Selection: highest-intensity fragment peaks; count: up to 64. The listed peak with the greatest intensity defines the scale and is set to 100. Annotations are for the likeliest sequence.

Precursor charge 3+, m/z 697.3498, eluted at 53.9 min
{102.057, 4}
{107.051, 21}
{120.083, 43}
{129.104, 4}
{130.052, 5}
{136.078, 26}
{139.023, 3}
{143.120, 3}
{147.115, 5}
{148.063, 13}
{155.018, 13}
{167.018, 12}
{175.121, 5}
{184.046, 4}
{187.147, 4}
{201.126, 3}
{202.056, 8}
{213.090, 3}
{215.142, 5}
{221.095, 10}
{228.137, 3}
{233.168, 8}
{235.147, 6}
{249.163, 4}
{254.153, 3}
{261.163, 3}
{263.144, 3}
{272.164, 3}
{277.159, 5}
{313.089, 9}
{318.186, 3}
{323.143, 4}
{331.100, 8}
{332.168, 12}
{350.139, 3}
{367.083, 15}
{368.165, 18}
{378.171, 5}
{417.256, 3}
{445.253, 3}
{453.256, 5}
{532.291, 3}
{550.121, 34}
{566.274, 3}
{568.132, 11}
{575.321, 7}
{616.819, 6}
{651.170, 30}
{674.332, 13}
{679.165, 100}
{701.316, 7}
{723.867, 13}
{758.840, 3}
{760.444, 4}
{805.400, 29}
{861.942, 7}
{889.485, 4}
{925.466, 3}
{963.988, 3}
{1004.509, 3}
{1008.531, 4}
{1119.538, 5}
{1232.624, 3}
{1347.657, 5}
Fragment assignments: imm(E) 102.057 | imm(F) 120.083 | imm(Y) 136.078 | y1 175.121 | b2 221.095 | int. GTL-H2O 254.153 | int. GTL 272.164 | int. GFI 318.186 | b3 368.165 | int. YVD 378.171 | y3 417.256 | y5 575.321 | y11++ 616.819 | y12++ 674.332 | y13++ 723.867 | y7 760.444 | y14++ 805.400 | y15++ 861.942 | y8 889.485 | y17++ 963.988 | y9 1004.509 | y10 1119.538 | y11 1232.624 | y12 1347.657
Interpretation: YGFIYVDLDDEGKGTLER
Confidence: firm
PTMs: none | Chemical formula: C94H140N22O32 | Calculated monoisotopic mass: 2089.0004 Da | Share of listed intensity explained: 36% | Bonds covered: 14 of 17 | Protein: Glycoside hydrolase family 1 protein (CNY62_04770, A0A291C192) | Order taken from the database: G12-K13, G14-T15, L16-E17

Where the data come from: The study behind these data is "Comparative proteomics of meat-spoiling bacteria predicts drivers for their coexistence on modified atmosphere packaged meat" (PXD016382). The sample was digested using trypsin. MS2 spectra: HCD, acquired on Q Exactive HF-X.